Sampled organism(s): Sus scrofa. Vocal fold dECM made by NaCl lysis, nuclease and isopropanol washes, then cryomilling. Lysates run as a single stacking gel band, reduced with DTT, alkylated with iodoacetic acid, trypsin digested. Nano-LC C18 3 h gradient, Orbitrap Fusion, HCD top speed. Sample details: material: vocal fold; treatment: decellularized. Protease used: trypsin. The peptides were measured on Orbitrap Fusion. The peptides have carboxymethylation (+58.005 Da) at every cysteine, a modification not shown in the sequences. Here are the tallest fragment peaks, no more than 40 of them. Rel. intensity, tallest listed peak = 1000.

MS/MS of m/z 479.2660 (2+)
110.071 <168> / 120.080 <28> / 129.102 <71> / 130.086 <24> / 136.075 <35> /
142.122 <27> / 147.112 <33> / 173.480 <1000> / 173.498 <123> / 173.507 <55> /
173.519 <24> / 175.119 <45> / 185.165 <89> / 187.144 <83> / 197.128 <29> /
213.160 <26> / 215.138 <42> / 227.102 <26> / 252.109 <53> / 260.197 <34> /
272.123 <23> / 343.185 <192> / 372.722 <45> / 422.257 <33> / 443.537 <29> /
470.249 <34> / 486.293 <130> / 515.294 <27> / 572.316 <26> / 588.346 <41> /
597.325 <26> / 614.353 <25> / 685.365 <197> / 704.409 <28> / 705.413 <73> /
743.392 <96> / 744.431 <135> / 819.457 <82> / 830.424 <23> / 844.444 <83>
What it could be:
1. LTEQPELK: 99%
PTMs: none
Chemical formula: C42H72N10O15
Calculated monoisotopic mass: 956.5179 Da
Mass error: -0.4 ppm
Backbone bonds with an ion: 6 of 7
Measured neutral mass: 956.517 Da
Order taken from the database: P5-E6
Assignments: 147.112 -> y1+ +K, 260.197 -> y2+ +L, 486.293 -> y4+ +PE, 614.353 -> y5+ +Q, 743.392 -> y6+ +E, 844.444 -> y7+ +T, 215.138 -> b2+ +LT, 129.102 -> y1-H2O+, 130.086 -> y1-NH3+, 597.325 -> y5-NH3+, 197.128 -> b2-H2O+, 187.144 -> a2+